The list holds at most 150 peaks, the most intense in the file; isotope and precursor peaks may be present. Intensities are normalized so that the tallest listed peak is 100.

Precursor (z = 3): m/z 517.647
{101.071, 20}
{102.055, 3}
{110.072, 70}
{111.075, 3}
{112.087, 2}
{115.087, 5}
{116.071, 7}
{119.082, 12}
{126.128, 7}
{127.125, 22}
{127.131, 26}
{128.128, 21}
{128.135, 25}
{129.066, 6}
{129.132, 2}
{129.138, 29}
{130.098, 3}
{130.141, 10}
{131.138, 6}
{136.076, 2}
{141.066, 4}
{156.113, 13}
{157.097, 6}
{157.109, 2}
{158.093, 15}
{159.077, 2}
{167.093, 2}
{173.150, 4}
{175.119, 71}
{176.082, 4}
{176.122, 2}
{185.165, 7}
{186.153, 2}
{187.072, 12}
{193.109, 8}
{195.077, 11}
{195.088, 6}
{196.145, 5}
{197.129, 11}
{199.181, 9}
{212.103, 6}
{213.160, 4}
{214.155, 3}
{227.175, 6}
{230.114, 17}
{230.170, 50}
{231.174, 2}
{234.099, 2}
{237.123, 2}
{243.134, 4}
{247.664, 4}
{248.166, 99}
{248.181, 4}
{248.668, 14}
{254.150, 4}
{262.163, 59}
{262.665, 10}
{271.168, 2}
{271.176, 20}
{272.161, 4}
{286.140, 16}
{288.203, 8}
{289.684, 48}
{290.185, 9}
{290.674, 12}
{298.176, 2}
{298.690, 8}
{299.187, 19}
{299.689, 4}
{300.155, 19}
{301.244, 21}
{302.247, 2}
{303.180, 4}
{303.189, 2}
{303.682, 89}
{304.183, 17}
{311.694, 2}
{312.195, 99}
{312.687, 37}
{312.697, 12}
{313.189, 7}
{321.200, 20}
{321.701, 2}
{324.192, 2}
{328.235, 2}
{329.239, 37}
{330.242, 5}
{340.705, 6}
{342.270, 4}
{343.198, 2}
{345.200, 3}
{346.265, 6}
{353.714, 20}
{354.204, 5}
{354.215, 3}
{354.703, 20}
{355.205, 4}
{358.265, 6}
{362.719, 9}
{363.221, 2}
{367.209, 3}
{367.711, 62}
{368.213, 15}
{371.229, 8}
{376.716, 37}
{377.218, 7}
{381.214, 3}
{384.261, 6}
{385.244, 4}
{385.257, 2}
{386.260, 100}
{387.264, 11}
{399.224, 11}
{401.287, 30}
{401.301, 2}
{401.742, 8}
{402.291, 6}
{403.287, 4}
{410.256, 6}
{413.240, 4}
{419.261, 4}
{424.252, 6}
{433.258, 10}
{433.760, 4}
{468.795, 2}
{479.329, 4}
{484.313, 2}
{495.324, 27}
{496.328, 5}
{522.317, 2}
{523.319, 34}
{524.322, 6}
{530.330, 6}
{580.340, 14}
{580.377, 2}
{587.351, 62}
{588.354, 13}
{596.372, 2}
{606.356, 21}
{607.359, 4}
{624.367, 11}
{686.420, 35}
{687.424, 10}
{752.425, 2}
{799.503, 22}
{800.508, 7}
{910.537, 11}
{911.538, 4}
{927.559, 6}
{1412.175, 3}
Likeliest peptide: (tmt)-VGHTQLVGEIIR (confidence 99%)
Modified residues: a TMT 6/10/11-plex tag on the N-terminus; Matched intensity: 69%; Precursor neutral mass: 1549.919 Da; Order not shown by the fragments: none
Peak labels: 101.071 [imm(Q)], 102.055 [imm(E)], 110.072 [imm(H)], 111.075 [imm(H) isotope], 112.087 [imm(R-NH3)], 126.128 [tag reporter], 127.125 [tag reporter], 127.131 [tag reporter], 128.128 [tag reporter], 128.135 [tag reporter], 129.132 [tag reporter], 129.138 [tag reporter], 130.141 [tag reporter], 131.138 [tag reporter], 157.097 [internal VG], 157.109 [y1-H2O], 158.093 [y1-NH3], 159.077 [internal GE-CO], 167.093 [internal GH-CO], 175.119 [y1], 176.122 [y1 isotope], 185.165 [internal LV-CO], 187.072 [internal GE], 195.088 [internal GH], 199.181 [internal II-CO], 212.103 [internal TQ-H2O], 213.160 [internal LV], 227.175 [internal II], 230.114 [internal TQ], 230.170 [whole tag], 231.174 [whole tag isotope], 243.134 [internal EI], 262.163 [b3 2+], 262.665 [b3 2+ isotope], 271.176 [y2-NH3], 286.140 [internal VGE], 288.203 [y2], 300.155 [internal GEI], 301.244 [a1], 302.247 [a1 isotope], 303.682 [b4-H2O 2+], 304.183 [b4-H2O 2+ isotope], 312.687 [b4 2+], 313.189 [b4 2+ isotope], 329.239 [b1], 330.242 [b1 isotope], 343.198 [internal TQL], 358.265 [a2], 367.711 [b5-H2O 2+], 368.213 [b5-H2O 2+ isotope], 376.716 [b5 2+], 377.218 [b5 2+ isotope], 384.261 [y3-NH3], 386.260 [b2], 387.264 [b2 isotope], 399.224 [internal LVGE], 401.287 [y3], 402.291 [y3 isotope], 413.240 [internal GEII], 424.252 [b6-H2O 2+], 433.258 [b6 2+], 433.760 [b6 2+ isotope], 495.324 [a3], 496.328 [a3 isotope], 523.319 [b3], 524.322 [b3 isotope], 530.330 [y4], 587.351 [y5], 588.354 [y5 isotope], 596.372 [a4], 606.356 [b4-H2O], 607.359 [b4-H2O isotope], 624.367 [b4], 686.420 [y6], 687.424 [y6 isotope], 752.425 [b5], 799.503 [y7], 800.508 [y7 isotope], 910.537 [y8-NH3], 911.538 [y8-NH3 isotope], 927.559 [y8]

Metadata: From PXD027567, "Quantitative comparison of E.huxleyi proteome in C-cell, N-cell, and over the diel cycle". Sample source (organism): Emiliania huxleyi. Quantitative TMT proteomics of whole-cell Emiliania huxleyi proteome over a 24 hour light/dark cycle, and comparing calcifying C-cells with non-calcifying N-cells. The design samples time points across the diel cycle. Enzymatic digestion was performed using trypsin. Instrument: Q Exactive HF (fragmentation by HCD).